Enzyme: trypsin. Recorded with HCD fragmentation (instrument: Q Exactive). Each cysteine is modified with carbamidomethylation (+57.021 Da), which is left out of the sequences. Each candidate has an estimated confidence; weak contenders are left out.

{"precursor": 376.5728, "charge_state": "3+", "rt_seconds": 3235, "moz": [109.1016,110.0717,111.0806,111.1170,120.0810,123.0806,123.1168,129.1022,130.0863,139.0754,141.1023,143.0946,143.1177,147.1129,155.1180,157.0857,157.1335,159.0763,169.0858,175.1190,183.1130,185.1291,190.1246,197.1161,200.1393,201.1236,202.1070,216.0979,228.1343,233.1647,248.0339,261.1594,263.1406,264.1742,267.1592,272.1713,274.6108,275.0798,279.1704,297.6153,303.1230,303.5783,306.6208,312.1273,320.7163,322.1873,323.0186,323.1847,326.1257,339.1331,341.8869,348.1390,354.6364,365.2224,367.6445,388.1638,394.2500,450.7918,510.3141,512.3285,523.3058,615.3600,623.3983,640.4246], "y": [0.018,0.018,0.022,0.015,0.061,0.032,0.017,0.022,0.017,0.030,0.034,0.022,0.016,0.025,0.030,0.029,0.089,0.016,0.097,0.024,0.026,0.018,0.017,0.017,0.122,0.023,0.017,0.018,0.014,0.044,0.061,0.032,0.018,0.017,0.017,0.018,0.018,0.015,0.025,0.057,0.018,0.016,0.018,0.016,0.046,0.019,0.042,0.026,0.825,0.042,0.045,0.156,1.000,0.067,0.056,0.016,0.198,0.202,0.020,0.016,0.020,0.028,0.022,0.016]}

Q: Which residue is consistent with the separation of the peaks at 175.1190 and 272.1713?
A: That is a gap of 97.0523, so it matches proline (P) (residue mass 97.0528).

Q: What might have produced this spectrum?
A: NIIFLVRPR - very high

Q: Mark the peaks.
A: imm(F) 120.08; y1+ 175.12; a2+ 200.14; b2+ 228.13; y4++ 264.17; y2+ 272.17; y5++ 320.72; y6++ 394.25; y7++ 450.79; y4-NH3+ 510.31; y5-NH3+ 623.40; y5+ 640.42

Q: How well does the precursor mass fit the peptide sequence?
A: The calculated m/z is 376.5731, so the error is -0.8 ppm.